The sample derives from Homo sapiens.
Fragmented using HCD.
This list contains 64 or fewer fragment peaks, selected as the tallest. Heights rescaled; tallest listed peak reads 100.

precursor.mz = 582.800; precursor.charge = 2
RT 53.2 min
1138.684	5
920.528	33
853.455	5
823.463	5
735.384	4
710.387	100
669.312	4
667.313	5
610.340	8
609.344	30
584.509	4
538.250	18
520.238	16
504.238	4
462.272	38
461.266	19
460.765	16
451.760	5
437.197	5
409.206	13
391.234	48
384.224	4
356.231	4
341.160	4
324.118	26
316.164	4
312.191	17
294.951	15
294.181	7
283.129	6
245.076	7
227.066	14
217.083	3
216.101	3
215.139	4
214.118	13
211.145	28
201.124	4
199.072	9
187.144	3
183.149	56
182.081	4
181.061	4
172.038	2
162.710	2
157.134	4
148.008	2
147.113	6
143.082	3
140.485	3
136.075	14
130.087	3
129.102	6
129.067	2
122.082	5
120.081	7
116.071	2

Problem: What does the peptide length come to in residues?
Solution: Residues: 10.

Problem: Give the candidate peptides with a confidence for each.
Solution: EDPITFAPFK
Chance of being right: 0.99
Runners-up: none

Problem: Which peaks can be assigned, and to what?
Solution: imm. F 120.081, y1-H2O 129.102, y1-NH3 130.087, y1 147.113, internal-PI-CO 183.149, internal-IT-CO 187.144, internal-PI 211.145, internal-IT 215.139, a2 217.083, b2-H2O 227.066, b2 245.076, y2 294.181, internal-PIT 312.191, internal-FAP 316.164, b3-H2O 324.118, y3 391.234, y8-H2O^2+ 451.760, y8^2+ 460.765, y4 462.272, b5-H2O 538.250, y5 609.344, y6 710.387, y7 823.463, y8 920.528

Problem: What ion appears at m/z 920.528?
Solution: For m/z 920.528, the assignment is y8: the last 8 residues (PITFAPFK), charge 1+.

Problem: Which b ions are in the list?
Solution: b2.

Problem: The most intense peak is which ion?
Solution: m/z 710.387 = y6; the last 6 residues (TFAPFK), charge 1+.